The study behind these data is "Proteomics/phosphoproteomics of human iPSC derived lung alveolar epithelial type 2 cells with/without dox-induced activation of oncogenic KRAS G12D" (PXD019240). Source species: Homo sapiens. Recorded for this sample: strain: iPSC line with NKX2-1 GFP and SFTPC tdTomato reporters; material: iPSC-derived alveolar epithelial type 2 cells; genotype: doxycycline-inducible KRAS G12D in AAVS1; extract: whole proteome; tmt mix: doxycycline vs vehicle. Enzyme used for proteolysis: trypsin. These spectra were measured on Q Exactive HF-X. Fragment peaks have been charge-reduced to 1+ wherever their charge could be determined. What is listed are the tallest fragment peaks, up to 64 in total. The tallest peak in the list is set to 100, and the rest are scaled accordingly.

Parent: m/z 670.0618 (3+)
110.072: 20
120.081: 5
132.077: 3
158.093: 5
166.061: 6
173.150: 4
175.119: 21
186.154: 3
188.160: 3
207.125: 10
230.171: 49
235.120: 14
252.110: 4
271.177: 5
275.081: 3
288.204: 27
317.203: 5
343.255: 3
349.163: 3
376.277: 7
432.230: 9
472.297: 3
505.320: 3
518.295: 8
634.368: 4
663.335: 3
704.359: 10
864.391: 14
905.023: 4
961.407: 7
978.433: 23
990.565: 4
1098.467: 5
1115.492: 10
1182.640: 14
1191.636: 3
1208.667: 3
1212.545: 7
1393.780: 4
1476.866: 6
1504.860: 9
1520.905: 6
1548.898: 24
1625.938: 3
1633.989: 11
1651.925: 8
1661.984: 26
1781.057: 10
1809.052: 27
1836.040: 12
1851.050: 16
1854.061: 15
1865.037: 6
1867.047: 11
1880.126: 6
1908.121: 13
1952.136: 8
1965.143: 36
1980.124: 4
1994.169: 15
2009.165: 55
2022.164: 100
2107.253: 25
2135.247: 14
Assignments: tag ion at 230.17 | b1 at 317.20 | y1 at 376.28 | y2 at 505.32 | y3 at 634.37 | b4 at 663.34
Proposed sequence: [+229.1629]-SMTNLQIK[+229.1629]EEK[+229.1629]
Certainty: very likely
Other contenders: none
Formula: C79[13C]12H157N18[15N]3O26S
Calculated monoisotopic mass: 2007.1643 Da
Matched intensity: 9%
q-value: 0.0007
Protein: ATP-dependent RNA helicase DDX19A (DDX19A, Q9NUU7)
Observed mass: 2007.164 Da
Residues whose order the peaks leave open: M2-N4, L5-K8